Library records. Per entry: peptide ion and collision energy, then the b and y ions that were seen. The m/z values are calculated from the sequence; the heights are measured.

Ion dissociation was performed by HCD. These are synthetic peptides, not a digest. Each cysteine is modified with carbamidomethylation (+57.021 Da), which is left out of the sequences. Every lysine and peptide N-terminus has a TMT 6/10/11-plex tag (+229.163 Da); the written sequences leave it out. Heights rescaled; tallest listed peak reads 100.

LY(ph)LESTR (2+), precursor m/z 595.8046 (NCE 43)
915.443; 8 [b5]
848.355; 14 [y6]
828.411; 38 [b4]
699.368; 42 [b3]
605.325; 12 [y5]
586.284; 65 [b2]
492.241; 11 [y4]
363.199; 57 [y3]
343.254; 47 [b1]
276.167; 23 [y2]
175.119; 100 [y1]

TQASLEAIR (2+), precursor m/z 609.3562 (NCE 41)
930.509; 29 [b7]
887.495; 17 [y8]
859.472; 56 [b6]
759.436; 17 [y7]
730.430; 35 [b5]
688.399; 10 [y6]
617.346; 54 [b4]
601.367; 5 [y5]
530.314; 25 [b3]
488.283; 5 [y4]
459.276; 21 [b2]
359.240; 42 [y3]
331.218; 19 [b1]
288.203; 8 [y2]
175.119; 100 [y1]

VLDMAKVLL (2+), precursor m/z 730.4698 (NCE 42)
1131.701; 16 [y8]
1018.617; 12 [y7]
903.590; 23 [y6]
772.549; 14 [y5]
759.427; 38 [b5]
701.512; 17 [y4]
688.390; 34 [b4]
664.922; 15 [b8++]
608.380; 31 [b7++]
558.846; 72 [b6++]
557.350; 100 [b3]
442.323; 25 [b2]
329.239; 72 [b1]

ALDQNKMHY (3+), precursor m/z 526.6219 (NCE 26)
771.420; 3 [b5]
698.892; 5 [b8++]
657.377; 7 [b4]
630.363; 100 [b7++]
564.843; 55 [b6++]
529.318; 40 [b3]
525.274; 19 [y6++]
461.244; 2 [y5++]
450.181; 7 [y3]
404.223; 2 [y4++]
319.140; 37 [y2]
301.207; 2 [b1]
182.081; 5 [y1]